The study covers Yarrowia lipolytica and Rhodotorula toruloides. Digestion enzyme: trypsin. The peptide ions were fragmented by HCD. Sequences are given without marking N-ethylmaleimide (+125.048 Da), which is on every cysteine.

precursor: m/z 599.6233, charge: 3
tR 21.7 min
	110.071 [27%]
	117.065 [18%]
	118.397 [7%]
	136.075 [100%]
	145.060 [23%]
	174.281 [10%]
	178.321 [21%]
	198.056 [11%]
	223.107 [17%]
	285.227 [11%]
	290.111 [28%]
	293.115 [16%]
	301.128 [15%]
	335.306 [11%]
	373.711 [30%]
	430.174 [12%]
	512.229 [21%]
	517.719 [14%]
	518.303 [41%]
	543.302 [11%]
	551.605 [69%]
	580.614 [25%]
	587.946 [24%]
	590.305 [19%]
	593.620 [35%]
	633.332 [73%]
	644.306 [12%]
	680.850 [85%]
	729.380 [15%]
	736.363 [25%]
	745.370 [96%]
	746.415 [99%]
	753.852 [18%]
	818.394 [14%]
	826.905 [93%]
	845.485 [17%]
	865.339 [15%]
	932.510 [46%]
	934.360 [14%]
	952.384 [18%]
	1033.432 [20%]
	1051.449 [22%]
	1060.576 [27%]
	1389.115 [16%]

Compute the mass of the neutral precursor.
With 1.00728 as the proton mass, (m/z − 1.00728) × 3 = 1795.848 Da.

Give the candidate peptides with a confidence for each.
GSYEYHQSVIDNTRK
Reliability: confident, 99%

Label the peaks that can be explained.
imm H: 110.071
a2: 117.065
imm Y: 136.075
b2: 145.060
b3-H2O: 290.111
int YE: 293.115
int YH: 301.128
y6(2+): 373.711
int EYH: 430.174
b9-NH3(2+): 517.719
y4: 518.303
y13(3+): 551.605
y14(3+): 580.614
prec-H2O(3+): 593.620
y5: 633.332
y11(2+): 680.850
y6-NH3: 729.380
y12-H2O(2+): 736.363
y12(2+): 745.370
y6: 746.415
y13-NH3(2+): 818.394
y13(2+): 826.905
y7: 845.485
b7: 865.339
y8: 932.510
b8-H2O: 934.360
b8: 952.384
b9-H2O: 1033.432
b9: 1051.449
y9: 1060.576